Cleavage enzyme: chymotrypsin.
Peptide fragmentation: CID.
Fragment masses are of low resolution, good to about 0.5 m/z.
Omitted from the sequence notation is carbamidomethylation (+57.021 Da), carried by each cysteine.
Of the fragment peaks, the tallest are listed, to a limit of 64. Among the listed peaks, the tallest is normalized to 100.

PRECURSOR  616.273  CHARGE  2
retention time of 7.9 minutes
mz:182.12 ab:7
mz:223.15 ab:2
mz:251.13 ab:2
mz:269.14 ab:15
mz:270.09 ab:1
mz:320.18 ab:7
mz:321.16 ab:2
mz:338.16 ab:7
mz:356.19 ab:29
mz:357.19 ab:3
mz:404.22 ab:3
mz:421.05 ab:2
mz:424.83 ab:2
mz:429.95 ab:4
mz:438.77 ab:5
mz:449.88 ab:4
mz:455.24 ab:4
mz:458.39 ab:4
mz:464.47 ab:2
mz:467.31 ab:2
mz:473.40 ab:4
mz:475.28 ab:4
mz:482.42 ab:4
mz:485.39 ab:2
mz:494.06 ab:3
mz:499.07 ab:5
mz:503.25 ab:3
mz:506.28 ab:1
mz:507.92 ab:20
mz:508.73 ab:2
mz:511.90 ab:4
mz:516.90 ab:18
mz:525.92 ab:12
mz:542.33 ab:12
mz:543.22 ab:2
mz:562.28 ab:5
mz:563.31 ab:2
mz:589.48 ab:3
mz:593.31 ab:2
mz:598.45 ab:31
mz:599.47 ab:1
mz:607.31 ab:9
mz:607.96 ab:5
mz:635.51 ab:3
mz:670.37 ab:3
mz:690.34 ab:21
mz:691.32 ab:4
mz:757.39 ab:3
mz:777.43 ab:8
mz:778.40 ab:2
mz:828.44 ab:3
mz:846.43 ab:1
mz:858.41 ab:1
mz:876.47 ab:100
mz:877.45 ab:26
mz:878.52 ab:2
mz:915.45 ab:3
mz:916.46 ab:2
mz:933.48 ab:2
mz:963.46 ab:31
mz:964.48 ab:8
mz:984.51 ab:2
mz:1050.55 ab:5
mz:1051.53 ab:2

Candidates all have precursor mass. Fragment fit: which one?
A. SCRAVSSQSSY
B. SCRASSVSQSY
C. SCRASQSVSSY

Answer: C (SCRASQSVSSY).

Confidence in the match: 99%
What each peak is: 182.12 [y1], 251.13 [y2-18], 269.14 [y2], 338.16 [y3-18], 356.19 [y3], 357.19 [y3 M+1], 404.22 [b3], 455.24 [y4], 475.28 [b4], 516.90 [b10-18^2], 525.92 [b10^2], 542.33 [y5], 543.22 [y5 M+1], 562.28 [b5], 563.31 [b5 M+1], 607.31 [parent-18^2], 670.37 [y6], 690.34 [b6], 691.32 [b6 M+1], 757.39 [y7], 777.43 [b7], 778.40 [b7 M+1], 828.44 [y8], 858.41 [b8-18], 876.47 [b8], 877.45 [b8 M+1], 963.46 [b9], 964.48 [b9 M+1], 984.51 [y9], 1050.55 [b10], 1051.53 [b10 M+1]